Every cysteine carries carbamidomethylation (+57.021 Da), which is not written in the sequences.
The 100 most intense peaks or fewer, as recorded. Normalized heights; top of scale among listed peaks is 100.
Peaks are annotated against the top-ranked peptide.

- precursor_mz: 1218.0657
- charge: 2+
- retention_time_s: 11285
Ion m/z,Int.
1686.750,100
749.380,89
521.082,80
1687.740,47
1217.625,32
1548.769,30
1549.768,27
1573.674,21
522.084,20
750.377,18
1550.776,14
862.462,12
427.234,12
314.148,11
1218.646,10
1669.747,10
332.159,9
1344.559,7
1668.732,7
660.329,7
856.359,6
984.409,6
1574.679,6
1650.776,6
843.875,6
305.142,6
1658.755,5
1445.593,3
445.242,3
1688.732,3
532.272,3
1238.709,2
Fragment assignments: y3 +SQA (305.142); y7 (749.380); y8 +L (862.462); y16 (1650.776); b8 (856.359); b10 +GA (984.409); b13 +TCV (1344.559); b14 +T (1445.593); b15 +Q (1573.674); b16 +L (1686.750); b16^2 (843.875); b16-H2O (1668.732); b16-NH3 (1669.747); a16 (1658.755); PFS-H2O internal (314.148); PFS internal (332.159); LPFS internal (445.242); PFSLS internal (532.272); PFSLSQ internal (660.329); y7 M+1 (750.377); b15 M+1 (1574.679); b16 M+1 (1687.740); b16 M+2 (1688.732)
Ranked matches:
1. CHSLGTEAGATCVTQLPFSLSQA (90%)
Modifications: only the fixed ones | Formula: C102H163N29O36S2 | Calculated monoisotopic mass: 2434.1257 Da | Precursor error: -3.6 ppm | Explained intensity: 63% | Bond coverage: 8 of 22 | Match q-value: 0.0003 | Protein: Glycosyl transferase, group 2 family protein (PP_1793, Q88LY3) | Location: 840-862 | Neutral mass: 2434.117 Da

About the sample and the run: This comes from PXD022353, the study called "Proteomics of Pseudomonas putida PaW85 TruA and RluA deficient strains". The sample is from Pseudomonas putida KT2440. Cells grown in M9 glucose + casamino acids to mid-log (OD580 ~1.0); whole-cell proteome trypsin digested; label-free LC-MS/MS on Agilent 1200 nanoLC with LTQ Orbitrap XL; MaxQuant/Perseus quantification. Conditions of this sample: strain: PaW85 (KT2440 isogenic); material: whole cells; genotype: wild type; medium: M9 glucose + casamino acids; time: mid-log phase. Digestion: trypsin. Instrument of acquisition: LTQ Orbitrap XL.